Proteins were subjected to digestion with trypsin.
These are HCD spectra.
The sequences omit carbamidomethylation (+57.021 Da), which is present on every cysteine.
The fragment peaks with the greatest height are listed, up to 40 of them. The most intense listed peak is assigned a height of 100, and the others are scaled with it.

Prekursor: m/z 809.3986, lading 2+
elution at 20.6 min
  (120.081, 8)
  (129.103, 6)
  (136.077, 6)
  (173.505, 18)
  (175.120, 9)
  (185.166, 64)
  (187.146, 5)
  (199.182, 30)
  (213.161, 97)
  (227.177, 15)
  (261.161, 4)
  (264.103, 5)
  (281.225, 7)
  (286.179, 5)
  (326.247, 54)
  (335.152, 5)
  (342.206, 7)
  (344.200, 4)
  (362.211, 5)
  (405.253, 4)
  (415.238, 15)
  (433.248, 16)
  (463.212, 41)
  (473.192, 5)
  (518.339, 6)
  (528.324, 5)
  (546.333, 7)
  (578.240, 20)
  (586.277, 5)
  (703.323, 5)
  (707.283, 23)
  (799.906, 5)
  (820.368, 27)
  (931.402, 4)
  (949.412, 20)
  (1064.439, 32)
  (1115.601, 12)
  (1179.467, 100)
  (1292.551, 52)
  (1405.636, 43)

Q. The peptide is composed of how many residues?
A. 14 amino acid residues.

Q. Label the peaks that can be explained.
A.
- 175.120: y1
- 335.152: y2
- 463.212: y4
- 578.240: y5
- 707.283: y6
- 820.368: y7
- 949.412: y8
- 1064.439: y9
- 1179.467: y10
- 1292.551: y11
- 1405.636: y12
- 703.323: y12(2+)
- 213.161: b2
- 326.247: b3
- 931.402: y8-H2O
- 185.166: a2
- 199.182: LI-CO internal
- 227.177: LI internal
- 342.206: LID internal
- 473.192: IDDE internal

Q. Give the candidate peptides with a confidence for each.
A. IVLIDDELEDGACR
Match confidence: 0.99

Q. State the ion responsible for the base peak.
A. Ion: y10. m/z: 1179.467. Corresponds to the last 10 residues (DDELEDGACR), charge 1+.

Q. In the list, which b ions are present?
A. b2 and b3.